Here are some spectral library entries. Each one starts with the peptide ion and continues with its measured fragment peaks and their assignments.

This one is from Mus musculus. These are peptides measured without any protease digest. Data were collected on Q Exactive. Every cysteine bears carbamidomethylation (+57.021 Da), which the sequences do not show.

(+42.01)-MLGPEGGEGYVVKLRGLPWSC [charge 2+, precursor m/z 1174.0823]
- 110.072 | 2.31
- 120.081 | 5.44
- 126.022 | 9.74
- 129.102 | 8.28
- 136.076 | 3.74 <imm. Y>
- 155.082 | 1.34
- 159.092 | 1.60 <imm. W>
- 173.129 | 1.48
- 201.124 | 2.88
- 207.099 | 1.20
- 215.139 | 1.39
- 227.103 | 2.75
- 256.148 | 1.26
- 266.081 | 1.62 <y2>
- 284.135 | 3.49
- 287.143 | 2.11 <b2>
- 319.242 | 2.40
- 337.253 | 6.60
- 341.145 | 1.61 <int GPEG>
- 344.165 | 1.81 <b3>
- 355.263 | 2.95
- 397.209 | 1.41 <int LGPE>
- 462.267 | 12.68
- 464.278 | 1.40
- 480.278 | 12.71
- 527.208 | 1.69 <int PEGGEG>
- 549.212 | 10.14 <y4>
- 640.290 | 1.21
- 861.443 | 1.19
- 875.421 | 3.29 <y7>
- 877.466 | 1.31
- 880.040 | 1.27
- 905.809 | 1.18
- 916.457 | 2.27
- 917.483 | 1.87
- 988.493 | 3.33 <y8>
- 989.515 | 2.08
- 1002.510 | 1.45 <y18^2+>
- 1049.176 | 1.18
- 1049.505 | 3.10
- 1049.839 | 3.07
- 1050.165 | 2.80
- 1079.540 | 1.42
- 1085.560 | 1.42
- 1099.567 | 1.20 <y9-NH3>
- 1116.590 | 4.50 <y9>
- 1117.610 | 2.18
- 1165.089 | 1.55 <parent-H2O^2+>
- 1215.667 | 6.23 <y10>
- 1314.734 | 4.23 <y11>
- 1455.751 | 1.31
- 1477.756 | 1.48
- 1512.785 | 1.54
- 1534.823 | 7.43 <y13>
- 1573.247 | 1.53
- 1573.735 | 4.35
- 1720.871 | 1.31 <y15>
- 1770.950 | 1.27 <a17>
- 1777.892 | 7.40 <y16>
- 1798.960 | 6.93 <b17>
- 2004.012 | 8.93 <y18>
- 2061.021 | 12.88 <y19>
- 2174.105 | 11.68 <y20>
- 2347.153 | 100.00 <parent>
Match confidence: firm

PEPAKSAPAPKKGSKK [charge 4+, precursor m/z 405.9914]
- 101.070 | 4.97
- 102.055 | 5.95 <imm. E>
- 104.053 | 5.08
- 110.071 | 11.36
- 115.087 | 3.75
- 120.081 | 9.58
- 129.102 | 100.00 <y1-H2O>
- 131.081 | 6.90
- 136.075 | 10.47
- 141.102 | 15.28
- 143.117 | 5.54
- 147.112 | 10.18 <y1>
- 157.097 | 3.52
- 157.133 | 10.50
- 159.076 | 5.15
- 169.096 | 16.58
- 173.092 | 4.81
- 173.128 | 9.04
- 175.118 | 4.73
- 185.092 | 3.58
- 185.128 | 6.32
- 199.107 | 32.50 <a2>
- 200.138 | 4.89
- 201.123 | 3.94
- 226.119 | 3.87
- 226.154 | 15.03
- 227.101 | 28.32 <b2>
- 231.133 | 5.22
- 244.165 | 4.46
- 259.164 | 9.70
- 297.191 | 8.20 <int PAK>
- 311.145 | 8.47
- 341.180 | 4.88 <b7^2+>
- 395.188 | 3.91 <b4>
- 401.253 | 3.89 <y4-H2O>
- 414.271 | 5.43
- 419.259 | 8.95 <y4>
- 436.743 | 4.75
- 455.261 | 6.51 <int PAKSA>
- 483.264 | 5.45
- 529.304 | 10.68
- 547.354 | 6.08 <y5>
- 567.328 | 4.13
- 592.306 | 5.65 <b6-H2O>
- 623.347 | 6.02
- 626.362 | 79.83
- 754.492 | 8.72 <y7-H2O>
- 772.501 | 31.91 <y7>
- 794.488 | 3.77
- 873.488 | 23.49
- 922.583 | 7.04 <y9-H2O>
- 940.586 | 40.89 <y9>
- 970.542 | 5.62
- 1011.622 | 5.05 <y10>
- 1080.647 | 5.03 <y11-H2O>
- 1098.666 | 14.15 <y11>
- 1170.377 | 8.26
- 1213.638 | 15.71
- 1226.757 | 7.50 <y12>
- 1248.729 | 6.41
- 1376.826 | 13.68 <y14-H2O>
- 1394.842 | 35.57 <y14>
- 1505.872 | 9.53 <y15-H2O>
- 1619.920 | 19.87
Match confidence: firm

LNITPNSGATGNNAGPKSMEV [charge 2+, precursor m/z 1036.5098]
- 126.055 | 3.76
- 129.102 | 18.49
- 138.054 | 8.87
- 168.065 | 3.42
- 183.112 | 4.23
- 186.074 | 3.05
- 187.107 | 5.33
- 200.138 | 5.16 <a2>
- 204.086 | 7.36
- 211.107 | 4.46 <b2-NH3>
- 215.138 | 12.46 <int IT>
- 226.154 | 5.54 <int PK>
- 228.133 | 59.08 <b2>
- 244.091 | 3.84
- 284.160 | 3.37
- 296.195 | 3.55
- 311.170 | 4.52 <int NIT-H2O>
- 312.154 | 3.00
- 329.181 | 7.71 <int NIT>
- 341.217 | 15.99 <b3>
- 357.177 | 3.29
- 397.244 | 5.70
- 423.196 | 7.40
- 424.255 | 6.53 <b4-H2O>
- 425.238 | 10.22 <b4-NH3>
- 427.190 | 3.54 <int PNSGA>
- 442.264 | 18.38 <b4>
- 467.223 | 4.06
- 513.297 | 13.82
- 528.240 | 3.42 <int PNSGAT>
- 597.261 | 4.73
- 630.289 | 4.21
- 690.345 | 5.39 <y6>
- 747.367 | 10.25 <y7>
- 779.429 | 9.66
- 779.899 | 3.27
- 780.386 | 4.73 <b8-NH3>
- 818.405 | 5.37 <y8>
- 932.450 | 5.00 <y9>
- 956.434 | 3.96
- 1003.530 | 3.06
- 1018.510 | 4.78
- 1019.490 | 3.80
- 1046.493 | 3.18 <y10>
- 1103.509 | 9.42 <y11>
- 1204.565 | 7.19 <y12>
- 1205.593 | 10.16
- 1332.612 | 6.13 <y14>
- 1333.634 | 3.47
- 1406.761 | 7.07
- 1419.650 | 8.90 <y15>
- 1431.698 | 7.31
- 1514.699 | 6.13
- 1533.701 | 3.71 <y16>
- 1582.764 | 4.49
- 1612.736 | 8.69 <y17-H2O>
- 1613.721 | 12.21 <y17-NH3>
- 1630.749 | 100.00 <y17>
- 1632.744 | 4.95
- 1700.844 | 8.39
- 1731.788 | 22.12 <y18>
- 1967.886 | 3.11
- 2053.967 | 7.27
- 2705.306 | 5.32
Match confidence: firm

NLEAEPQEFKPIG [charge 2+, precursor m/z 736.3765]
- 101.069 | 13.44
- 102.055 | 25.17 <imm. E>
- 110.072 | 17.69
- 115.087 | 7.39
- 120.081 | 36.52 <imm. F>
- 129.102 | 77.05
- 130.050 | 9.14
- 136.076 | 32.15
- 147.076 | 10.37
- 155.118 | 7.82
- 169.097 | 8.17
- 183.113 | 15.48
- 183.149 | 20.96 <int PI-CO>
- 185.092 | 19.15
- 187.072 | 9.36
- 187.108 | 7.51
- 199.108 | 8.36 <int EP-CO>
- 200.139 | 96.19 <a2>
- 201.087 | 12.24 <int EA>
- 201.123 | 9.12
- 211.108 | 15.87 <b2-NH3>
- 211.144 | 18.77 <int PI>
- 213.087 | 20.18
- 215.139 | 7.64 <int LE-CO>
- 217.081 | 9.26
- 226.118 | 28.59 <int PQ>
- 227.102 | 11.63 <int EP>
- 228.134 | 79.20 <b2>
- 243.134 | 8.28 <int LE>
- 244.092 | 6.89
- 245.076 | 7.33
- 249.160 | 18.43
- 258.108 | 10.39 <int QE>
- 277.155 | 13.76
- 286.176 | 38.53 <y3>
- 298.140 | 7.65 <int AEP>
- 309.155 | 7.37
- 326.173 | 9.78
- 337.151 | 7.04 <int EPQ-H2O>
- 340.150 | 11.88 <b3-NH3>
- 355.161 | 44.82 <int EPQ>
- 357.177 | 46.58 <b3>
- 365.145 | 7.75
- 371.239 | 9.16
- 414.271 | 22.51 <y4>
- 428.214 | 20.50 <b4>
- 466.193 | 8.85
- 474.235 | 10.02
- 502.229 | 42.75 <int PQEF>
- 526.258 | 8.71
- 557.255 | 9.53 <b5>
- 561.342 | 8.67 <y5>
- 630.324 | 56.93 <int PQEFK>
- 702.307 | 8.52
- 727.374 | 7.20 <parent-H2O^2+>
- 840.464 | 14.15
- 915.490 | 100.00 <y8>
- 980.473 | 7.65
- 1095.506 | 15.33
- 1115.575 | 24.40 <y10>
- 1194.578 | 13.77
- 1244.614 | 22.29 <y11>
- 1470.751 | 36.40
- 1916.854 | 7.64
Match confidence: firm